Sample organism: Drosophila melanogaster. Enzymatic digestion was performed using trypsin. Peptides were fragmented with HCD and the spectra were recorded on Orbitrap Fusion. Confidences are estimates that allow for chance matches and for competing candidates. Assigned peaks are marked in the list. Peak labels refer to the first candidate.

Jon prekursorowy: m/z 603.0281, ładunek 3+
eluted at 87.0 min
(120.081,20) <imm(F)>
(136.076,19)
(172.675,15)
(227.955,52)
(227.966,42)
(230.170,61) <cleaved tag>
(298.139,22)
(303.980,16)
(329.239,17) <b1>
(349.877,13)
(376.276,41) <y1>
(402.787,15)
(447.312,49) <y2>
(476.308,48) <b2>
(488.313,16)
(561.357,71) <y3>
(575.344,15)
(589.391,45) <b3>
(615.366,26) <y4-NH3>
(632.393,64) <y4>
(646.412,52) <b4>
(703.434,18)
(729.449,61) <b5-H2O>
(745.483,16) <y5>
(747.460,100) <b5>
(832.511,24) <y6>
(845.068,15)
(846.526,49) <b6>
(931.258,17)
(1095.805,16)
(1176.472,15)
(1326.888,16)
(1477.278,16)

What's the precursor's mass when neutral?
1806.062 Da; that is (m/z − 1.00728) times 3.

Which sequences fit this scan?
1) (tmt)-VFIGTVESIANAK(tmt) - 99%